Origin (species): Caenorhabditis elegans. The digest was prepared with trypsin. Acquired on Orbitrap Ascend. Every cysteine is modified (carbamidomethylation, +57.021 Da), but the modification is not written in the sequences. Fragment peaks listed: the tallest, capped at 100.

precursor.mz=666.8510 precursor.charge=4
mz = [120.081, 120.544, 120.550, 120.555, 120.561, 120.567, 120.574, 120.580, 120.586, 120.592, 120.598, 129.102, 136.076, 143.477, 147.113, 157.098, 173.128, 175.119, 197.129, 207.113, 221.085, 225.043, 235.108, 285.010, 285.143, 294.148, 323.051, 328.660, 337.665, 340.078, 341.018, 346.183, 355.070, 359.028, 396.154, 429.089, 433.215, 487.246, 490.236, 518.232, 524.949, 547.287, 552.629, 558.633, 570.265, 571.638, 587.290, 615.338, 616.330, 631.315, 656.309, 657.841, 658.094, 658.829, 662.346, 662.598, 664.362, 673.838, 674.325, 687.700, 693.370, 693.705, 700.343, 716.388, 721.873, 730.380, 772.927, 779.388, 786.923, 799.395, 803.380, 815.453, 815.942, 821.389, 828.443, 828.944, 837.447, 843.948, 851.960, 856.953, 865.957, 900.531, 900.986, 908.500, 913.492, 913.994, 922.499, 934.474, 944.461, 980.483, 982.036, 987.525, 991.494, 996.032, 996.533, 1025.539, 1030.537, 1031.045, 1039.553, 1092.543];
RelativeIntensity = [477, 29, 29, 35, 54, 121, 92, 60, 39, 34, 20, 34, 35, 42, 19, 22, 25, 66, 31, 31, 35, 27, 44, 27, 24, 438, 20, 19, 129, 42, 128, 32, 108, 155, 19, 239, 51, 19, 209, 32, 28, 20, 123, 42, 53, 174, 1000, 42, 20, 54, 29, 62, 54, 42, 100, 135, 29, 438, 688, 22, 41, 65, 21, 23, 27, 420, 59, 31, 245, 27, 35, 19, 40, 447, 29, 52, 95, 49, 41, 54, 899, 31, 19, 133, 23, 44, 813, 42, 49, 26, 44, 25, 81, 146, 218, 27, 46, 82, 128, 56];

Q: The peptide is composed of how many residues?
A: 24 residues long.

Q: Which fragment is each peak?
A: y1 +R 175.119, y3 +GN 346.183, y4 +S 433.215, y5 +G 490.236, y6 +P 587.290, y6 2+ 294.148, y7 +S 674.325, y7 2+ 337.665, y8 +F 821.389, y9 +L 934.474, y10 +G 991.494, y11 +T 1092.543, b10 2+ 616.330, b11 2+ +D 673.838, b12 2+ +I 730.380, b13 2+ +L 786.923, b13 3+ 524.949, b14 2+ +T 837.447, b14 3+ 558.633, b15 2+ +G 865.957, b16 2+ +L 922.499, b16 3+ 615.338, b17 2+ +F 996.032, b17 3+ 664.362, b18 2+ +S 1039.553, b18 3+ 693.370, y6-NH3 570.265, y6-H2O 2+ 285.143, y7-H2O 656.309, y7-H2O 2+ 328.660, y8-H2O 803.380, y10-H2O 2+ 487.246, b12-NH3 2+ 721.873, b14-H2O 2+ 828.443, b15-H2O 2+ 856.953, b16-H2O 2+ 913.492, b16-NH3 2+ 913.994, b17-NH3 2+ 987.525, b18-H2O 2+ 1030.537, b18-NH3 2+ 1031.045, prec-H2O 4+ 662.346, prec-NH3 4+ 662.598, int(FS-CO) 207.113, int(FS) 235.108, Imm-F 120.081, Imm-Y 136.076, b18 3+ 13C 693.705, b14-H2O 2+ 13C 828.944, b17 2+ 13C 996.533

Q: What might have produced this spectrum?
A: YRVEPERSITDILTGLFSPGSGNR (secure, 99%)

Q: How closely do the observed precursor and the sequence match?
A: Expected m/z 666.8490; deviation +3.1 ppm.

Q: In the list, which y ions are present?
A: y1, y3, y4, y5, y6, y7, y8, y9, y10 and y11.